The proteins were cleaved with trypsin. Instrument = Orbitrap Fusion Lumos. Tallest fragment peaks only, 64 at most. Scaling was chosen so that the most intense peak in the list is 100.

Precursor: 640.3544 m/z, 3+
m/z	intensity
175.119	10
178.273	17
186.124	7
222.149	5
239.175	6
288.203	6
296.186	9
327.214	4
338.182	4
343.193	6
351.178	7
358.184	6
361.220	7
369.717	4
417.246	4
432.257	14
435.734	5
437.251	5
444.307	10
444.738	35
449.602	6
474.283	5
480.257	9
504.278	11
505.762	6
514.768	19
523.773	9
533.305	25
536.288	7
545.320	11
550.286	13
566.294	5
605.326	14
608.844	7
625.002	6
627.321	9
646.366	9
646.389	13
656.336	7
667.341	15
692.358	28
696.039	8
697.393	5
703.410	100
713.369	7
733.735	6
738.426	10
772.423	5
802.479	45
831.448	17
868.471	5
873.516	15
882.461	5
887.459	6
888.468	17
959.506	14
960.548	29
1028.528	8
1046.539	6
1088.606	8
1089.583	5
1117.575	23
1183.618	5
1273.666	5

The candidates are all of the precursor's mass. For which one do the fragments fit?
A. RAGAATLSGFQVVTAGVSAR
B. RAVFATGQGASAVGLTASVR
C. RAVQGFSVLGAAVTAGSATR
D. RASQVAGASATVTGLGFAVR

Candidate B, RAVFATGQGASAVGLTASVR. Looking at matched b and y ions, we get 2 for A, 23 for B, 2 for C and 2 for D.

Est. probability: 99%
Annotation: 703.410 -> y7; 802.479 -> y8; 444.738 -> b9^2; 960.548 -> y10; 533.305 -> y5; 1117.575 -> b12; 514.768 -> b11-18^2; 888.468 -> b9; 831.448 -> b8; 873.516 -> y9; 959.506 -> b10; 432.257 -> y4; 550.286 -> b12-18^2; 646.389 -> y6; 545.320 -> b5; 175.119 -> y1; 480.257 -> b10^2; 646.366 -> b6; 523.773 -> b11^2; 1088.606 -> y12; 1028.528 -> b11-18; 361.220 -> y3; 536.288 -> y12-17^2; 343.193 -> b7-18^2; 1046.539 -> b11; 474.283 -> b4; 1089.583 -> a12; 435.734 -> b9-18^2; 1273.666 -> b14; 327.214 -> b3